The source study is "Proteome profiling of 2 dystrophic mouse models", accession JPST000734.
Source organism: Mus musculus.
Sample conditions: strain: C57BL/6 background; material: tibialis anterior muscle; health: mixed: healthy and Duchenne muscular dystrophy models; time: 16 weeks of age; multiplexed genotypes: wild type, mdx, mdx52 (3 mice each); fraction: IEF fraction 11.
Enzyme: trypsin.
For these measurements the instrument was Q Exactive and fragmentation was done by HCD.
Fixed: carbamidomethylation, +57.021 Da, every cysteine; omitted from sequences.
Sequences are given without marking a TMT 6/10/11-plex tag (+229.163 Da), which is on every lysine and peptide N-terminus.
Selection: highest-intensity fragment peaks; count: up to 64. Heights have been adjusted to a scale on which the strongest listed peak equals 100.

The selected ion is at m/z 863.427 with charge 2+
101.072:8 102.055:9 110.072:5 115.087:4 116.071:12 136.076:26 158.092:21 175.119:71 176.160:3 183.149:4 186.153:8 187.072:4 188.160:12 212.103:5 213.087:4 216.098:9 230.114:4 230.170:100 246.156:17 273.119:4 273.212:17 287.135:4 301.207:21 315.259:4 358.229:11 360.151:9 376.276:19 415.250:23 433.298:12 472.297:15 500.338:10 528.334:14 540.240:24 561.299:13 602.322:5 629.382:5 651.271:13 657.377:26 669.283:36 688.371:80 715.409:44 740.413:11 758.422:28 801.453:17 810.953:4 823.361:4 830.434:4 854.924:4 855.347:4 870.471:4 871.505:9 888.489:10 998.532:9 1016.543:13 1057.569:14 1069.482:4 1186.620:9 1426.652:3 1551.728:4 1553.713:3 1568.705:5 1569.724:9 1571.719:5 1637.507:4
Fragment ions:
175.119: y1
540.240: y4
669.283: y5
855.347: y7
1069.482: y9
301.207: b1
358.229: b2
415.250: b3
528.334: b4
657.377: b5
758.422: b6
871.505: b7
1057.569: b9
1186.620: b10
1551.728: b13
158.092: y1-NH3
273.119: y2-NH3
360.151: y3-NH3
651.271: y5-H2O
740.413: b6-H2O
273.212: a1
500.338: a4
629.382: a5
187.072: AN[+0.9840] internal
102.055: immonium E
136.076: immonium Y
230.170: whole tag
Peptide matches:
#1 AGGIETIAN[+0.9840]EYSDR (prob. 99%)
Modifications: deamidation on N9; Chemical formula: C70[13C]4H117N18[15N]O28; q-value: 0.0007; Protein's organism: Mus musculus